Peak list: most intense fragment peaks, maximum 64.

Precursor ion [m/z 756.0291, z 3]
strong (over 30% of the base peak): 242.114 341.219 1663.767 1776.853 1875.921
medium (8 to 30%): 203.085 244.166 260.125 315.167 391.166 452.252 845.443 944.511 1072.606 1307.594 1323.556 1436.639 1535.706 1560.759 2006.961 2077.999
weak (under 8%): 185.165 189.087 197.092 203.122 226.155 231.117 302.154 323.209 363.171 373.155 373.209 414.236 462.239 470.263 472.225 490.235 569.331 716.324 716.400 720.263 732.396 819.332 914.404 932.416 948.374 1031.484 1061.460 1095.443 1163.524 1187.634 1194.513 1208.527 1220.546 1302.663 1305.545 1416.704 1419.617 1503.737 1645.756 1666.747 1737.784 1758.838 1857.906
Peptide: STAMVLCGSNDDKVEFVEPPK
Chance of being right: 99%
Lower-ranked matches: none close
Elemental formula: C97H156N24O34S2 | Matched intensity: 81% | Backbone bonds with an ion: 18 of 20 | Protein match: tRNA-aminoacylation cofactor ARC1 (ARC1, P46672) | Location: 278-298 | Residues the ladder does not order: S1-T2, P20-K21
Fragment ions: b2 = 189.087, AM internal = 203.085, MV-28 internal = 203.122, y2-18 = 226.155, MV internal = 231.117, b3-18 = 242.114, y2 = 244.166, b3 = 260.125, AMV internal = 302.154, y3-18 = 323.209, y3 = 341.219, a4 = 363.171, b4-18 = 373.155, b4 = 391.166, y4-18 = 452.252, a5 = 462.239, y4 = 470.263, b5-18 = 472.225, b5 = 490.235, y5 = 569.331, y6 = 716.400, y7 = 845.443, y8 = 944.511, y9 = 1072.606, y10 = 1187.634, y11 = 1302.663, b13-17 = 1305.545, y12 = 1416.704, y13 = 1503.737, y14 = 1560.759, y15-18 = 1645.756, y15 = 1663.767, y16-18 = 1758.838, y16 = 1776.853, y17-18 = 1857.906, y17 = 1875.921, y18 = 2006.961, y19 = 2077.999

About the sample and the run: The sample analysed here came from Saccharomyces cerevisiae. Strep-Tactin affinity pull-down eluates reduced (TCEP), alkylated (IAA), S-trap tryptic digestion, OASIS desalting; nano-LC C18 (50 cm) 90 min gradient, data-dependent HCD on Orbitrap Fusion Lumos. Recorded for this sample: material: affinity pull-down eluate. Peptides were generated by digestion with trypsin. The data come from Orbitrap Fusion Lumos. Fragment m/z values are singly charged equivalents where a charge could be assigned, and as recorded otherwise.